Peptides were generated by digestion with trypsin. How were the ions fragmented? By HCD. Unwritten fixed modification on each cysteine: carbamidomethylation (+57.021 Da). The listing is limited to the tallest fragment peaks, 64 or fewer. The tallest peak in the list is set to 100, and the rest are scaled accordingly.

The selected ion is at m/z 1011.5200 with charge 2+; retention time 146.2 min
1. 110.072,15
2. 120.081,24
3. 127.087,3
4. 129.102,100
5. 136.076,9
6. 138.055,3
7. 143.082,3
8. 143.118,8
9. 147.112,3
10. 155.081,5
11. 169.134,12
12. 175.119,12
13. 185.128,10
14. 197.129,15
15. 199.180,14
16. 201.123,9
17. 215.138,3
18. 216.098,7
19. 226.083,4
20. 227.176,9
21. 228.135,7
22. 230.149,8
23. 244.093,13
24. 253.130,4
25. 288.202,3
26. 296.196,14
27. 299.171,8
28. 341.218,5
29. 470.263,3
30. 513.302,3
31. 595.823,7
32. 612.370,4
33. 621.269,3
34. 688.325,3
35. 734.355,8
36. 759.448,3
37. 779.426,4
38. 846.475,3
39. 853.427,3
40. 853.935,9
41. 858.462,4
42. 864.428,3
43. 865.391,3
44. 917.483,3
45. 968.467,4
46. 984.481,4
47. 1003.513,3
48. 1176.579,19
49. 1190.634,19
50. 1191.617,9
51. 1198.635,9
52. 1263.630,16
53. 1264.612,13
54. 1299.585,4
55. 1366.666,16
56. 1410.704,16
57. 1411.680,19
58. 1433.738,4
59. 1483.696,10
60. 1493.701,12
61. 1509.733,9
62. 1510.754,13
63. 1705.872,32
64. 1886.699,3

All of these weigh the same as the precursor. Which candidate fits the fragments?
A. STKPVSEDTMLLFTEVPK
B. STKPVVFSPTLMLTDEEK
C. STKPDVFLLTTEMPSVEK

The peptide is STKPVVFSPTLMLTDEEK (B). Count of matched b and y ions: 6 for A, 15 for B and 4 for C.

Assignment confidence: 0.90
What each peak is:
y1 147.11
y5 621.27
y6 734.36
y7 865.39
y10 1176.58
y11 1263.63
y12 1410.70
y13 1509.73
y15 1705.87
y15^2 853.43
y16^2 917.48
b5 513.30
b6 612.37
b7 759.45
b8 846.48
y1-H2O 129.10
b3-H2O 299.17
internal-PVV 296.20
imm(F) 120.08